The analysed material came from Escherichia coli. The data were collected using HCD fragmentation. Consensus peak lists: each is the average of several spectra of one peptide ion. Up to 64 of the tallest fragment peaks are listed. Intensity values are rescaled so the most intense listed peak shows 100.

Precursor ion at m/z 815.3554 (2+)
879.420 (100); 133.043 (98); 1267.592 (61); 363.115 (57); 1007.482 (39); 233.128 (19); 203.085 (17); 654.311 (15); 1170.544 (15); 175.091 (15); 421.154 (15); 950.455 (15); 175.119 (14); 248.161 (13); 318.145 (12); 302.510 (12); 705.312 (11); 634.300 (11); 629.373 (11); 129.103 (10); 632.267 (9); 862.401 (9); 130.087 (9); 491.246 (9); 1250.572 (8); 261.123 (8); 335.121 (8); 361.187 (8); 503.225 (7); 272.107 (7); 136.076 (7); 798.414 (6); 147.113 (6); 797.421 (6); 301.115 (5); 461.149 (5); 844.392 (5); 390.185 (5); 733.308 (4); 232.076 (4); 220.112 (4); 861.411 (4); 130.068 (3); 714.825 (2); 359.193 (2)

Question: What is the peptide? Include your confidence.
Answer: MAC[+57.0215]PYGAPQYNETK [secure, 99%]

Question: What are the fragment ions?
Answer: y1-H2O = 129.10; y1-NH3 = 130.09; imm(C(cam)) = 133.04; imm(Y) = 136.08; y1 = 147.11; a2 = 175.09; b2 = 203.09; AC[+57.0215] internal = 232.08; PY-CO internal = 233.13; y2 = 248.16; PY internal = 261.12; PYG internal = 318.15; a3 = 335.12; y3-H2O = 359.19; b3 = 363.12; C[+57.0215]PY internal = 421.15; y4 = 491.25; PQYN internal = 503.23; PQYNE internal = 632.27; y11 2+ = 634.30; y5 = 654.31; y12-H2O 2+ = 705.31; PQYNET internal = 733.31; y7-H2O = 861.41; y7-NH3 = 862.40; y7 = 879.42; y8 = 950.46; y9 = 1007.48; y10 = 1170.54; y11-NH3 = 1250.57; y11 = 1267.59

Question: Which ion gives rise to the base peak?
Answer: Peak at m/z 879.420, assigned y7: the last 7 residues (PQYNETK), charge 1+.

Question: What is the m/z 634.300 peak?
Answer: At m/z 634.300 the ion is y11 2+, which denotes the last 11 residues (PYGAPQYNETK), charge 2+.

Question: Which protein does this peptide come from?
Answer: Anaerobic dimethyl sulfoxide reductase chain B (dmsB, P18776), residues 107 to 120.